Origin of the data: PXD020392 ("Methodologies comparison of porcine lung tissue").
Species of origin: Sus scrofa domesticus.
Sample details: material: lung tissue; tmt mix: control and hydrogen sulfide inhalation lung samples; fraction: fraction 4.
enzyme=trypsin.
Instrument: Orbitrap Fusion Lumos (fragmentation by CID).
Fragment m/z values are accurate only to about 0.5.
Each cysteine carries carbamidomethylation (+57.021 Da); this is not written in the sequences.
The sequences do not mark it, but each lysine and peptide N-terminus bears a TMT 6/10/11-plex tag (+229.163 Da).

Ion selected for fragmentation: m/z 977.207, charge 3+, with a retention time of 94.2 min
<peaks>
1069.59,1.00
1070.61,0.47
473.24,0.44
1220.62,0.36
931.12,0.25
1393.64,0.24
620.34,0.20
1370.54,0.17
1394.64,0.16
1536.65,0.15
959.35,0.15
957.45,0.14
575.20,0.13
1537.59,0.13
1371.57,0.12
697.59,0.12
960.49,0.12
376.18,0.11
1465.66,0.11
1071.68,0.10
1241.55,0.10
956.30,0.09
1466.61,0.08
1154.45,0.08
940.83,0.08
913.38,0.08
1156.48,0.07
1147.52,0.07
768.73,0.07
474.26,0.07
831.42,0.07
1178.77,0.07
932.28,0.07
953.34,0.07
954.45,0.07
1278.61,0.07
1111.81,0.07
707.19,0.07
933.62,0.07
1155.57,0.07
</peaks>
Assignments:
376.18 → y1 +K
473.24 → y2 +P
620.34 → y3 +F
707.19 → y4 +S
1393.64 → y10
697.59 → y10++
931.12 → y15++
575.20 → b3 +M(+15.99)VV
913.38 → b7
1069.59 → b9 +GV
1465.66 → b13
1536.65 → b14 +A
768.73 → b14++
1278.61 → y9-H2O
474.26 → y2 13C
1070.61 → b9 13C
1394.64 → y10 13C
1466.61 → b13 13C
1537.59 → b14 13C
Possible peptides:
1. M(+15.99)VVPGALGVPADLAPVDVEFSFPK (0.90)
Calculated mass: 2928.6076 Da
Share of listed intensity explained: 64%
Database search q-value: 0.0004